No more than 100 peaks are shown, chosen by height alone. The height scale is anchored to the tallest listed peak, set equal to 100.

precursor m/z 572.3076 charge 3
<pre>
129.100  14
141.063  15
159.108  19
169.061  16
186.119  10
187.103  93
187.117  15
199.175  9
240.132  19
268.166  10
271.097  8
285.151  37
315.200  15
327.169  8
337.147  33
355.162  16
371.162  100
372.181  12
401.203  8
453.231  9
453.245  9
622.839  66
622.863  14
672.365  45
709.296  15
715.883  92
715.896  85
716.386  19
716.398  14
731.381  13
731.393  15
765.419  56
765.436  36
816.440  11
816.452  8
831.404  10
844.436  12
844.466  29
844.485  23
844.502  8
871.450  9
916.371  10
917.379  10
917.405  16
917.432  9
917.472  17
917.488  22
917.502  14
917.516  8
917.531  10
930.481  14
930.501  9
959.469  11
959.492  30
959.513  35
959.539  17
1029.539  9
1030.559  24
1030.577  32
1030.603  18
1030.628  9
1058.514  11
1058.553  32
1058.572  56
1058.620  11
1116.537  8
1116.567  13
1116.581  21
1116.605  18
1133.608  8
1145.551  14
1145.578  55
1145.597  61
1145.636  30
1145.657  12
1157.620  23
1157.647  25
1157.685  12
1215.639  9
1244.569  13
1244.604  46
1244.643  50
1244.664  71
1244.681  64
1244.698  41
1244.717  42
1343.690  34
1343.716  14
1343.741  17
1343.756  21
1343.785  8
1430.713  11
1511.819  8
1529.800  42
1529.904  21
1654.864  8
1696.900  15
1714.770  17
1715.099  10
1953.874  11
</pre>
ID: ANVSVVDLTCRLEKPA, firm
Mods: none; Precursor mass error: -4.3 ppm; Matched intensity: 32%; Bond coverage: 10 of 15; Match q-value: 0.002; Order not fixed by the main ion series: A1-N2, C10-E13, P15-A16
Explained peaks: 169.061 (b_2-NH3), 187.103 (y_2), 285.151 (b_3), 315.200 (y_3), 355.162 (b_4-NH3), 372.181 (b_4), 401.203 (int(SVVD)), 453.245 (b_5-H2O), 622.839 (y_11²⁺), 672.365 (y_12²⁺), 715.883 (y_13²⁺), 716.386 (y_13²⁺ isotope), 765.419 (y_14²⁺), 816.440 (y_7), 917.488 (y_8), 1030.577 (y_9), 1145.597 (y_10), 1244.664 (y_11), 1343.741 (y_12), 1430.713 (y_13), 1511.819 (b_14-NH3), 1529.800 (y_14)

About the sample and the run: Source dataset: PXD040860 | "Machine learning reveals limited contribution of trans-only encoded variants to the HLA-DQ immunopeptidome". The sample was prepared from Homo sapiens. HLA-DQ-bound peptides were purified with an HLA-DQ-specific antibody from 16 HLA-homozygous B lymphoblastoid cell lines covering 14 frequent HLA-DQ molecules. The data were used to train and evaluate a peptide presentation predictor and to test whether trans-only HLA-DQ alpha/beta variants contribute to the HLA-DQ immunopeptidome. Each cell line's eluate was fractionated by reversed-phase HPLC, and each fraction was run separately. Sample preparation did not include digestion with a protease. The instrument in this experiment was TripleTOF 5600.